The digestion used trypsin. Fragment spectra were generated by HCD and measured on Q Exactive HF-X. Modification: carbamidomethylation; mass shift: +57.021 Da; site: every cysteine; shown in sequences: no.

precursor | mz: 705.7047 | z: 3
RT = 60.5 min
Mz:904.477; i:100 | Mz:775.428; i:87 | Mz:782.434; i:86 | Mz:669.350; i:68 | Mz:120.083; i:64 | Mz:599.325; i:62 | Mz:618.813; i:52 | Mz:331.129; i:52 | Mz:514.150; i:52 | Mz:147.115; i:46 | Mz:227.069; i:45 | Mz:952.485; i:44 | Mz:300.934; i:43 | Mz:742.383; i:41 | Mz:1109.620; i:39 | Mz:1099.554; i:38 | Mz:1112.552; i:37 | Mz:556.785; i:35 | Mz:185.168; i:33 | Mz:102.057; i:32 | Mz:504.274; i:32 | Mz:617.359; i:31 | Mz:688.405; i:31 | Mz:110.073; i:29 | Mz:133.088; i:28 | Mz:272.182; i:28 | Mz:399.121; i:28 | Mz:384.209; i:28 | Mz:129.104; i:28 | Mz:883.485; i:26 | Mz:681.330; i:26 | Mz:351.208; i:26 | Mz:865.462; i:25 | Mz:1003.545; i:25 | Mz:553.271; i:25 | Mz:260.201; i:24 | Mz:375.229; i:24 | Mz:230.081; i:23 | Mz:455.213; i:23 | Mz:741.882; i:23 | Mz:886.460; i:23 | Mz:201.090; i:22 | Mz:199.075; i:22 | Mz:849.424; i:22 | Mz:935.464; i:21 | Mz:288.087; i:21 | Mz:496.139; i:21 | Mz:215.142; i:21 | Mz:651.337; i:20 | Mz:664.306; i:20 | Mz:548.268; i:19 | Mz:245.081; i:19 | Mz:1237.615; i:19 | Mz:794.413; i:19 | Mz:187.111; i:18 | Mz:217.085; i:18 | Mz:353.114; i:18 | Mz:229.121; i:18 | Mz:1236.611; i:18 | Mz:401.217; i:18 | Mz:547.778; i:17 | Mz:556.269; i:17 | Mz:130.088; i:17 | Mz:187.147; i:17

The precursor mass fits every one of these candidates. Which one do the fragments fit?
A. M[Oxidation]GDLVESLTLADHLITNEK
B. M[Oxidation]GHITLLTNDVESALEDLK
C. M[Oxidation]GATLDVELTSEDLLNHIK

M[Oxidation]GHITLLTNDVESALEDLK, choice B.

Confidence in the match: very high
Fragment assignments: 147.115 is y1, 260.201 is y2, 375.229 is y3, 504.274 is y4, 617.359 is y5, 688.405 is y6, 775.428 is y7, 904.477 is y8, 1003.545 is y9, 455.213 is b4, 556.269 is b5, 669.350 is b6, 782.434 is b7, 883.485 is b8, 1112.552 is b10, 556.785 is b10^2, 129.104 is y1-H2O, 130.088 is y1-NH3, 886.460 is y8-H2O, 651.337 is b6-H2O, 547.778 is b10-H2O^2, 548.268 is b10-NH3^2, 331.129 is internal TND, 102.057 is imm(E), 110.073 is imm(H)
Probable co-eluting peptide: EDGDDVFVHFSAIQSDGFK/3 at m/z 705.00, with 245.081 is b2, 351.208 is y3, 553.271 is y5, 681.330 is y6, 794.413 is y7, 952.485 is y9, 1099.554 is y10, 1236.611 is y11